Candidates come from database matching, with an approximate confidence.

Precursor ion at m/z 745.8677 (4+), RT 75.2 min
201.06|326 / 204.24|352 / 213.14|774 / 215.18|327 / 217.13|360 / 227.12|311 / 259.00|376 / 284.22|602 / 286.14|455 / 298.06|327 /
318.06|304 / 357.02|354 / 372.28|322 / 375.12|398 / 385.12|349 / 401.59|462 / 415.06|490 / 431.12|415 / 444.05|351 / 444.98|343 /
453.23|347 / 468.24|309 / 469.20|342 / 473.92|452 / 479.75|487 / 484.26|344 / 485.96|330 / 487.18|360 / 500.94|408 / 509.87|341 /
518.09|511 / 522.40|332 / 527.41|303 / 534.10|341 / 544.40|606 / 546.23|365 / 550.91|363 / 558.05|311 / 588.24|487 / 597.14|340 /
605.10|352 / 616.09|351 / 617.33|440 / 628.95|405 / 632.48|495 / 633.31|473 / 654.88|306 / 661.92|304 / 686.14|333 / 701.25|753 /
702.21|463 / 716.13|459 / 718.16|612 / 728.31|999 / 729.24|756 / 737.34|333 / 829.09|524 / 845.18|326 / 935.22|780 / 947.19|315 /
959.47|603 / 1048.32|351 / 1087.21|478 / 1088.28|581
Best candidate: SSHC[Carbamidomethyl]PFLEEPDAFNSTLLSFLDGVIGK [strong, 90%]
Mods: carbamidomethylation on C4; Formula: C134H202N32O43S; Monoisotopic mass: 2979.4324 Da; Precursor mass error: +3.1 ppm; Backbone bonds with an ion: 8 of 26; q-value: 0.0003; From protein: AB hydrolase superfamily protein YdjP (ydjP, O34592); Residues: 244-270; Species: Bacillus subtilis; Measured neutral mass: 2979.442 Da; Stretches of unproven order: S1-F6, P10-L17, S19-F20, D22-K27
Fragment annotation: y6 588.24; y7 701.25; y9 935.22; y10 1048.32; y18++ 947.19; b6 716.13; b7 829.09; b8++ 479.75; b9 1087.21

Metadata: Sample from Bacillus subtilis subsp. subtilis NCIB 3610 = ATCC 6051 = DSM 10. Protease: trypsin. The peptide ions were fragmented by HCD. MS2 resolution: low (0.5 m/z tolerance).